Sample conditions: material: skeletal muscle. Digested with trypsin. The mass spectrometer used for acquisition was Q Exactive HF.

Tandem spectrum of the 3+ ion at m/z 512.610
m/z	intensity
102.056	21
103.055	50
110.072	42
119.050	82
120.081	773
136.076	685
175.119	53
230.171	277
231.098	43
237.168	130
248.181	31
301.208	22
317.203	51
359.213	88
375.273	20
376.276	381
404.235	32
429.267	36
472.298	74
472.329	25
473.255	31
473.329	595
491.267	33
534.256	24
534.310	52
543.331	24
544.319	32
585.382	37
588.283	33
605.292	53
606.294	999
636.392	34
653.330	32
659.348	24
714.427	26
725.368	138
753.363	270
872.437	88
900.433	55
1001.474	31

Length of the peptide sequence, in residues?
Length: 9 residues.

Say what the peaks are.
120.08: immonium F
136.08: immonium Y
230.17: intact tag
237.17: y2^2
317.20: b1
376.28: y1
404.24: b2
473.26: b3-H2O
473.33: y2
491.27: b3
588.28: b4-H2O
606.29: b4
636.39: y3
725.37: a5
753.36: b5
872.44: a6
900.43: b6

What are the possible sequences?
[TMT6plex]-SSSDFFYPK[TMT6plex]
Assignment confidence: near certain
Other candidates: none found